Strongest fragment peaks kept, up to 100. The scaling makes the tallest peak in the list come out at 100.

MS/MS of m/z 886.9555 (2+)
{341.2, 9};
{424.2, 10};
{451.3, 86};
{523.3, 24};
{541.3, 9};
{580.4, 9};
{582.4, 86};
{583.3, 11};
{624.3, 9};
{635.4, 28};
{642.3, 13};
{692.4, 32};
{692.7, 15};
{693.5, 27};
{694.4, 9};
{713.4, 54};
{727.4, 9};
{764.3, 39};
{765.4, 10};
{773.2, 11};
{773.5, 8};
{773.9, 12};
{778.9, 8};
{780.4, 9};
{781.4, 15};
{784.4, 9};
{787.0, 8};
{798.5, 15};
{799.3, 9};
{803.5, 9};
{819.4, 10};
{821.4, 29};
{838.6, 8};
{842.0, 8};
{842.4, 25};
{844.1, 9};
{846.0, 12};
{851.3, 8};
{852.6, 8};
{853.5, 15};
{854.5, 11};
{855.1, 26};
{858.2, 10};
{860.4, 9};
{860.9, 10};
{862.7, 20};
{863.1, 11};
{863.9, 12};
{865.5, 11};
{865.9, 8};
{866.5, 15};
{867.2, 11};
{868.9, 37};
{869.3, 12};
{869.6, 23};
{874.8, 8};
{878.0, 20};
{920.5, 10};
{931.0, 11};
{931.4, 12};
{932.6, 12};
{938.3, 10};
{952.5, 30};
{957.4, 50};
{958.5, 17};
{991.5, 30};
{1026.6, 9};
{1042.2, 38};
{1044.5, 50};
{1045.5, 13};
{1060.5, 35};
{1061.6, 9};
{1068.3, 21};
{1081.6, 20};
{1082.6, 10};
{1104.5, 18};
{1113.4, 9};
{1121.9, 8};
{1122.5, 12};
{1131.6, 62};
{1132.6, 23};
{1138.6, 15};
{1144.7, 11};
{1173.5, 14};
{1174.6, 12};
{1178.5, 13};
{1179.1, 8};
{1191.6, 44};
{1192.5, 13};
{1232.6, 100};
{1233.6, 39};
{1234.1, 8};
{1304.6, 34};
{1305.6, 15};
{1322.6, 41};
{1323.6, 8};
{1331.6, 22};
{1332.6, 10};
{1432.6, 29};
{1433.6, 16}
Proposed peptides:
#1 NLLTVTSSDEMMK(+304.21) - 0.99
Modifications: a TMTpro tag on K13
Calculated mass: 1771.9021 Da
Precursor mass error: -3.2 ppm
Cleavages seen: 11 of 12
Protein: DNA-dependent protein kinase catalytic subunit (PRKDC, P78527)
Position in protein: 869-881
Protein's organism: Homo sapiens
Precursor neutral mass: 1771.896 Da
Order not shown by the fragments: N1-L2
Peaks accounted for:
341.2: b3
424.2: b4-H2O
451.3: y1
523.3: b5-H2O
541.3: b5
582.4: y2
583.3: y2 isotope
624.3: b6-H2O
642.3: b6
713.4: y3
773.5: y11++
798.5: b8-H2O
799.3: b8-H2O isotope
842.4: y4
878.0: precursor-H2O++
931.4: b9
957.4: y5
958.5: y5 isotope
1044.5: y6
1045.5: y6 isotope
1060.5: b10
1061.6: b10 isotope
1131.6: y7
1132.6: y7 isotope
1173.5: b11-H2O
1174.6: b11-H2O isotope
1191.6: b11
1192.5: b11 isotope
1232.6: y8
1233.6: y8 isotope
1304.6: b12-H2O
1322.6: b12
1323.6: b12 isotope
1331.6: y9
1332.6: y9 isotope
1432.6: y10
1433.6: y10 isotope

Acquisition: The sample was obtained from Homo sapiens. Conditions of this sample: material: cultured cells; mixed conditions: mesothelioma patient-derived cell lines 7T, 8T, 13T and healthy primary control cells. Proteins were proteolysed with trypsin. Instrument and fragmentation method: Orbitrap Fusion Lumos, CID. Fragment masses are of low resolution, good to about 0.5 m/z.